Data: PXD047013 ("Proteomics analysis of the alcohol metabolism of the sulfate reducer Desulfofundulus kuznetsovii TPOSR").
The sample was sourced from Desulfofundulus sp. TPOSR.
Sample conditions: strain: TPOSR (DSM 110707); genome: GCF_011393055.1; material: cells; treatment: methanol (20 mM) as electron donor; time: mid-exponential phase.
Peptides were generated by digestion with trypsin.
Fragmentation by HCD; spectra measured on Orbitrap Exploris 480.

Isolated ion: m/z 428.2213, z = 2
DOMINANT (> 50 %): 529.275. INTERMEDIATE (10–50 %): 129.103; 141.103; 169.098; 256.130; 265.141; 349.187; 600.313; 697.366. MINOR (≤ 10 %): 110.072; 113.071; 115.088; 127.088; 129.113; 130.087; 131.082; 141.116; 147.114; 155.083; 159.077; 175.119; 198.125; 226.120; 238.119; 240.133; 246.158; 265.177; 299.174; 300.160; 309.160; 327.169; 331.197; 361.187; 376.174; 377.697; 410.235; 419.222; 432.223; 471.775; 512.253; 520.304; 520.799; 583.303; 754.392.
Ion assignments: 529.28 y5, 265.14 y5^2, 349.19 y7^2, 600.31 y6, 697.37 y7, 169.10 int. PA, 141.10 int. PA-CO, 256.13 b3, 159.08 b2, 155.08 int. GP, 131.08 a2, 226.12 int. GPA, 299.17 a4, 175.12 y1, 754.39 y8, 432.22 y4, 327.17 b4, 377.70 y8^2, 512.25 y5-NH3, 361.19 y3, 419.22 p-H2O^2, 127.09 int. GP-CO, 238.12 b3-H2O, 309.16 b4-H2O, 129.11 imm R, 240.13 int. APA
Candidates:
1) TGPAPAGER [high, 99%]
PTMs: none
Formula: C35H58N12O13
Matched intensity: 88%
Backbone bonds with an ion: 7 of 8
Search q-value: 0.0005
Stretches of unproven order: G7-E8